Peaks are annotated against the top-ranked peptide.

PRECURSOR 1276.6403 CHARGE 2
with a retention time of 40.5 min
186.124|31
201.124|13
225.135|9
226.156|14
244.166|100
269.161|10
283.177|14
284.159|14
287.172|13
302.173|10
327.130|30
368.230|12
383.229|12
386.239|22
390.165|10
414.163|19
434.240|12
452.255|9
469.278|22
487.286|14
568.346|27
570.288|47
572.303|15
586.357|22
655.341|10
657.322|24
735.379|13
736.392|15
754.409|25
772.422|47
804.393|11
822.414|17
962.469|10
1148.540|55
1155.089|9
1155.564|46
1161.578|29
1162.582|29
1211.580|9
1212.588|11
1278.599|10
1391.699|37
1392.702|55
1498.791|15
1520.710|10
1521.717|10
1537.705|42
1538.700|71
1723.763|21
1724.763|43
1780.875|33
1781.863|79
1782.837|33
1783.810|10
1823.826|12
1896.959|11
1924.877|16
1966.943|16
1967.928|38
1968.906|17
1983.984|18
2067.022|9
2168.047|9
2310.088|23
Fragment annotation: y(2) +PK at 244.166 | y(5) +PND at 570.288 | y(6) +S at 657.322 | y(7) +F at 804.393 | y(9) +SA at 962.469 | y(13) at 1391.699 | y(16) +PYE at 1780.875 | y(18) +GE at 1966.943 | b(2) +GK at 186.124 | b(3) +T at 287.172 | b(4) +V at 386.239 | b(5) +T at 487.286 | b(6) +V at 586.357 | b(8) +GE at 772.422 | b(11) +PYE at 1161.578 | y(2)-H2O at 226.156 | b(3)-H2O at 269.161 | b(4)-H2O at 368.230 | b(5)-H2O at 469.278 | b(6)-H2O at 568.346 | b(8)-H2O at 754.409 | internal PGK at 283.177 | internal TVT-H2O at 284.159 | internal TVT at 302.173 | internal PND at 327.130 | internal EPY at 390.165 | internal SPND at 414.163 | internal KFSA at 434.240 | b(11) iso1 at 1162.582 | y(13) iso1 at 1392.702
Rank 1: GKTVTVGEPYEPGKFSAFSPNDPK
How sure: 99%
Competing matches: none close
Mods: none; Error: +2.6 ppm; Share of listed intensity explained: 51%

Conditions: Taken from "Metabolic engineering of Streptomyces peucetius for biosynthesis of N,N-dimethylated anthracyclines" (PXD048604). organism=Streptomyces peucetius subsp. caesius. Digestion: trypsin. Mass spectrometer: Q Exactive HF. Fragmentation method: HCD.